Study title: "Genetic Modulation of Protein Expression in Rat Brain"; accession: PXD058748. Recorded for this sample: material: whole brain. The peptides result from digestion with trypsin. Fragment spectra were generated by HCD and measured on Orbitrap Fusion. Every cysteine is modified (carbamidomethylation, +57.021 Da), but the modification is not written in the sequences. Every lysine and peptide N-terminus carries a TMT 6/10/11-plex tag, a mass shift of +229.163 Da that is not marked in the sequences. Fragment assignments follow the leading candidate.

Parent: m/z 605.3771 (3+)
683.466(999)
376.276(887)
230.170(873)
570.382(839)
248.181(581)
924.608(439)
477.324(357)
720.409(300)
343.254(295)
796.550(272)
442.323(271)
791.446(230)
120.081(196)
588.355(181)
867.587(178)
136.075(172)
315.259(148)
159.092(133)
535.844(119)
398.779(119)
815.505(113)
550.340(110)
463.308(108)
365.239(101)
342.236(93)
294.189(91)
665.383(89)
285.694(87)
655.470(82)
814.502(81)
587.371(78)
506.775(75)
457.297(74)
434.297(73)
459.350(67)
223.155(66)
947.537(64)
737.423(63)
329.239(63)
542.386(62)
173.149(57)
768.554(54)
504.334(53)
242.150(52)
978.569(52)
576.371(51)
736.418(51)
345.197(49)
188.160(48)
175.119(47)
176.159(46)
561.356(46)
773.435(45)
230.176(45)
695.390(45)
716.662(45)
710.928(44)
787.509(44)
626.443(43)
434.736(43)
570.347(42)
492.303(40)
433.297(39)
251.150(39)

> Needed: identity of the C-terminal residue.
K, lysine.

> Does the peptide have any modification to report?
None to report.

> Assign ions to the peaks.
tag ion = 230.170, int(QL) = 242.150, y(3)-H2O²⁺ = 294.189, a(1) = 315.259, b(1) = 343.254, y(1) = 376.276, b(2) = 442.323, y(2) = 477.324, a(3) = 542.386, b(3) = 570.382, y(3)-H2O = 587.371, y(3)-NH3 = 588.355, a(4) = 655.470, b(4) = 683.466, y(4) = 720.409, a(5) = 768.554, y(5)-H2O = 773.435, y(5) = 791.446, b(5) = 796.550, b(6) = 867.587, b(7) = 924.608, y(7) = 947.537

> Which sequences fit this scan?
IVQLLAGVADQTK (firm, 99%)

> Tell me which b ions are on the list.
b1, b2, b3, b4, b5, b6 and b7.

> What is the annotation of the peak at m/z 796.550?
m/z 796.550 is assigned as b(5), that is, the first 5 residues (IVQLL), charge 1+.